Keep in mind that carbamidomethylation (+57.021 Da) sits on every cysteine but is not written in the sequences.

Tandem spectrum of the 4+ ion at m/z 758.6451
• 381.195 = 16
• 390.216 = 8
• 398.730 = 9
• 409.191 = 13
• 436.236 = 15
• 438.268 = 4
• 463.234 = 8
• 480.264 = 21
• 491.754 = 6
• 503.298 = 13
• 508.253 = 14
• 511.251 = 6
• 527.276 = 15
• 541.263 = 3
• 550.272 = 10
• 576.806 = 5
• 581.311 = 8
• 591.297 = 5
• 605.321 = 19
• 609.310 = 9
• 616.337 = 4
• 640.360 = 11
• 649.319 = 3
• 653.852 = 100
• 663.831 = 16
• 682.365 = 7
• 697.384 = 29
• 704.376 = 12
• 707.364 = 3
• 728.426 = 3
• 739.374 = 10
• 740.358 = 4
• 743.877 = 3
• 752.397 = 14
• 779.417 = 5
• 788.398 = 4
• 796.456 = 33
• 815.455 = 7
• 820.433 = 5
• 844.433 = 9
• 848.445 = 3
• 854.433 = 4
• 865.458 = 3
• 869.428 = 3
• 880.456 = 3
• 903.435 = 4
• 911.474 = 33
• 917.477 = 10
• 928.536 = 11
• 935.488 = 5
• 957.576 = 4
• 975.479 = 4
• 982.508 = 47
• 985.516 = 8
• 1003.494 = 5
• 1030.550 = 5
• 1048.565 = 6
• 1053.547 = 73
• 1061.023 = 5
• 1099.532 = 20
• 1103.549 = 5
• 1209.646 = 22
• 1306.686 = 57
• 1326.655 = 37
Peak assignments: 653.85 y13++, 1053.55 y10, 1306.69 y13, 982.51 y9, 1326.66 b12, 911.47 y8, 796.46 y7, 697.38 y6, 1209.65 y12, 605.32 y12++, 527.28 y10++, 436.24 y13+++, 752.40 y15-H2O++, 503.30 y4, 704.38 y14++, 640.36 y5, 844.43 y17-H2O++, 398.73 y7++, 390.22 y3, 511.25 PGVAAD internal, 491.75 y9++, 1061.02 y20++, 779.42 y7-NH3, 935.49 y27+++, 576.81 y11++, 438.27 b4, 788.40 y16-NH3++
Call: LNPLVSSLSLYDIANTPGVAADVGHINTR with an aluminium ion in place of three protons (+23.958 Da) (unlocalised)
Probability: 0.90

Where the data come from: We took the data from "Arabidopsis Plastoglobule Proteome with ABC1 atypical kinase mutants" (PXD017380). Sampled organism(s): Arabidopsis thaliana. Experimental condition: strain: Col-0; time: 2.5 weeks growth; medium: soil, 16 hour photoperiod. Digestion protease: trypsin. The instrument in this experiment was Q Exactive.